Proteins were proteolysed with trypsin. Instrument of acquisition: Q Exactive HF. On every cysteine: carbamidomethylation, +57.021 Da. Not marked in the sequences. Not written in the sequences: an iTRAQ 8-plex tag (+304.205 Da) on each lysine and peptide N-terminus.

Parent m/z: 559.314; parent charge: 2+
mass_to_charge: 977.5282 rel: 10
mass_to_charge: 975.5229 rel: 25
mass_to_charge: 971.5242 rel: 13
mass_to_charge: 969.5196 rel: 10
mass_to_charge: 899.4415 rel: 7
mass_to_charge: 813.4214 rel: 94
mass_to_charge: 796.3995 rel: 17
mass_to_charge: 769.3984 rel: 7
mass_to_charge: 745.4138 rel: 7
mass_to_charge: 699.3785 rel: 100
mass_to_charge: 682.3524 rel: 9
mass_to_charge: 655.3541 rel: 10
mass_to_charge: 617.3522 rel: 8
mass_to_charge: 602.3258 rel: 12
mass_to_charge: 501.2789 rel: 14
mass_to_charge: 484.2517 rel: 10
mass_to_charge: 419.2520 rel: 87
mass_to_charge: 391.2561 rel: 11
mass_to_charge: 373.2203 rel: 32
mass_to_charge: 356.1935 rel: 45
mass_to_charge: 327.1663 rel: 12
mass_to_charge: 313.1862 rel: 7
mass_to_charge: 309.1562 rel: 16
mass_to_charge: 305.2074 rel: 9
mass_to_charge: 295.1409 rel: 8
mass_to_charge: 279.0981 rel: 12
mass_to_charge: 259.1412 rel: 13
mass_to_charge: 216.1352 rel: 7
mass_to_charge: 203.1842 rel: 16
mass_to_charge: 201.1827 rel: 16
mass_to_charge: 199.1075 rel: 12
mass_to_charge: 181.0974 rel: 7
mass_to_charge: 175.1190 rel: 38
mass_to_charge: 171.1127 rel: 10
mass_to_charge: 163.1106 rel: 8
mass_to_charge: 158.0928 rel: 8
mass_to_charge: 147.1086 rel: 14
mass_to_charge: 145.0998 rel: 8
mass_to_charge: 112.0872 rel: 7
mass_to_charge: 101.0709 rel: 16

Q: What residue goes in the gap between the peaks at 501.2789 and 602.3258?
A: The interval measures 101.0469 and matches threonine (T), residue mass 101.0477.

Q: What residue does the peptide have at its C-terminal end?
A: Arginine (R).

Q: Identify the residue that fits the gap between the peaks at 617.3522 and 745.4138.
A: The interval measures 128.0616 and matches glutamine (Q), residue mass 128.0586.

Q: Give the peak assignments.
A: 175.1190 = y1 +R; 373.2203 = y3 +PT; 501.2789 = y4 +Q; 602.3258 = y5 +T; 699.3785 = y6 +P; 419.2520 = b1 +N; 617.3522 = b3 +PT; 745.4138 = b4 +Q; 158.0928 = y1-NH3; 259.1412 = y2-NH3; 356.1935 = y3-NH3; 484.2517 = y4-NH3; 682.3524 = y6-NH3; 391.2561 = a1; 171.1127 = int PT-CO; 181.0974 = int PT-H2O; 199.1075 = int PT; 309.1562 = int PTQ-H2O; 327.1663 = int PTQ; 101.0709 = immonium Q; 112.0872 = immonium R-NH3

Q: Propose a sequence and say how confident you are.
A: NPTQPTR
Probability: 99%

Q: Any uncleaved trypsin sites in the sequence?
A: No.

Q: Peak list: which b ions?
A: b1, b3 and b4.

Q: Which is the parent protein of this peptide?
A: Plectin (PLEC, A0A452FMX3), residues 403 to 409; the same sequence is also encoded elsewhere (other genes: 10).

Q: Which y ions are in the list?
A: y1, y3, y4, y5 and y6.